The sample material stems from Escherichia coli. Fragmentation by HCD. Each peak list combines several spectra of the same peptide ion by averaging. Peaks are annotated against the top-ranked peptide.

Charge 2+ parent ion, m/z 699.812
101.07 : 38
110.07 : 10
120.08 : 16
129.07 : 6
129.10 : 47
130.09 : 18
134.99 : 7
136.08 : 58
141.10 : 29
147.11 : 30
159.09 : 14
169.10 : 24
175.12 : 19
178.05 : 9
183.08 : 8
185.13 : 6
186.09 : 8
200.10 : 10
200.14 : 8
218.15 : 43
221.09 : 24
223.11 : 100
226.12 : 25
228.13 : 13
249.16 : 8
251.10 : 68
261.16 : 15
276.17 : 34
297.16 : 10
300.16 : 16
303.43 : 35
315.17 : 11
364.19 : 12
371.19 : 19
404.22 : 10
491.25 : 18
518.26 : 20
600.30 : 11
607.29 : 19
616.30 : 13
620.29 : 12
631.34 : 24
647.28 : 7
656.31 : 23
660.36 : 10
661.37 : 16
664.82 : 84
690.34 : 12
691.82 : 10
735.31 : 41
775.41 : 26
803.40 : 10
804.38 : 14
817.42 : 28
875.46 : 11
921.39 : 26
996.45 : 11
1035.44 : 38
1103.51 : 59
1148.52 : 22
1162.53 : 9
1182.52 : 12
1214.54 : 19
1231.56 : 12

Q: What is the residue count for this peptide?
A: 11 residues.

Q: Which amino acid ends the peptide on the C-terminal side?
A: Lysine, written K.

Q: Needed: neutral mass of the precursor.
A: By the relation M = (m/z − 1.00728) × 2, M is 1397.609 Da.

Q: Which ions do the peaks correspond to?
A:
147.11	y1 +K
261.16	y2 +N
491.25	y4 +TE
620.29	y5 +E
735.31	y6 +N[+0.9840]
921.39	y7 +W
1035.44	y8 +N
1148.52	y9 +L
251.10	b2 +SY
364.19	b3 +L
129.10	y1-H2O
130.09	y1-NH3
647.28	b5-NH3
223.11	a2
136.08	immonium Y
159.09	immonium W

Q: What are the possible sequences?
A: SYLNWN[+0.9840]ETENK
Assignment confidence: secure

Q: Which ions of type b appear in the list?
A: b2 and b3.